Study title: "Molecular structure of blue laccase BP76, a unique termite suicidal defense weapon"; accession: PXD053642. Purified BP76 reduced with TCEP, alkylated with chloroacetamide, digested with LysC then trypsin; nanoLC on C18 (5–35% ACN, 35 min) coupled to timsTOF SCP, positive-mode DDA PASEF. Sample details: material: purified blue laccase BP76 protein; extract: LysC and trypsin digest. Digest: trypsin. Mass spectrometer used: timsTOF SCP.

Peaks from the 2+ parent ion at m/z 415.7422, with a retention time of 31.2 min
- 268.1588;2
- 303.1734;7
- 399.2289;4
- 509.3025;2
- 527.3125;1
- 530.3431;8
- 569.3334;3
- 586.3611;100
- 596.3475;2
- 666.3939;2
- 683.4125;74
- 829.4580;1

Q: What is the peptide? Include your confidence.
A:
1. FPGLLQR	probable

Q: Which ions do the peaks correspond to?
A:
m/z 303.1734: y2
m/z 586.3611: y5
m/z 683.4125: y6
m/z 399.2289: y3-NH3
m/z 569.3334: y5-NH3
m/z 666.3939: y6-NH3

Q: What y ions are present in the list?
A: y2, y5 and y6.

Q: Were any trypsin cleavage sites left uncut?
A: None.